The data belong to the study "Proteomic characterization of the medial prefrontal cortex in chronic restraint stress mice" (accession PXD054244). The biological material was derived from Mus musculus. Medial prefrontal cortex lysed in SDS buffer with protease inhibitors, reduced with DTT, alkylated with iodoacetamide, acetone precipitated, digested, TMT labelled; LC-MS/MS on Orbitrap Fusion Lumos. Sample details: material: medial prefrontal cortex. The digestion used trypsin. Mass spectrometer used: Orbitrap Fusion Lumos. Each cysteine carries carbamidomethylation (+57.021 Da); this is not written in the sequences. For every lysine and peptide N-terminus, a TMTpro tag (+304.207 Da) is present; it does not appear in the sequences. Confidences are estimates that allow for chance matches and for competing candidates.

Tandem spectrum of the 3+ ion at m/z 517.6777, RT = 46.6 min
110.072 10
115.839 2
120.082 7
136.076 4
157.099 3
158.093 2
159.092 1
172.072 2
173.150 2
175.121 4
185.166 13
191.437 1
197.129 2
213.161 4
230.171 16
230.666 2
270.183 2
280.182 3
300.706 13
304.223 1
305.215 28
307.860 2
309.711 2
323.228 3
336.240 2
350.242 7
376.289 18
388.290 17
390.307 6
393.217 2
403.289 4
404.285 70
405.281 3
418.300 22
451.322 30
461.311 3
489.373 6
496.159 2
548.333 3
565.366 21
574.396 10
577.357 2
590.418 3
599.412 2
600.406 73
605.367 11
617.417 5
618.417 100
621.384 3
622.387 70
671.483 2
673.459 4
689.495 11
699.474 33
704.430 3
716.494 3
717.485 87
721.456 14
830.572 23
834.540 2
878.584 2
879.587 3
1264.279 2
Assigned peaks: 157.10 [internal VG] | 172.07 [internal GN] | 185.17 [internal VL-CO] | 213.16 [internal VL] | 270.18 [internal LVG] | 305.22 [tag ion] | 376.29 [a1] | 404.29 [b1] | 451.32 [y1] | 489.37 [a2] | 548.33 [y2-NH3] | 565.37 [y2] | 590.42 [a3] | 600.41 [b3-H2O] | 618.42 [b3] | 622.39 [y3] | 689.50 [a4] | 699.47 [b4-H2O] | 704.43 [y4-NH3] | 717.49 [b4] | 721.46 [y4] | 830.57 [b5] | 834.54 [y5]
Match: VITVLVGNK (99%)
Calculated monoisotopic mass: 1550.0053 Da
Error: +3.9 ppm
Species: Mus musculus
Neutral mass: 1550.011 Da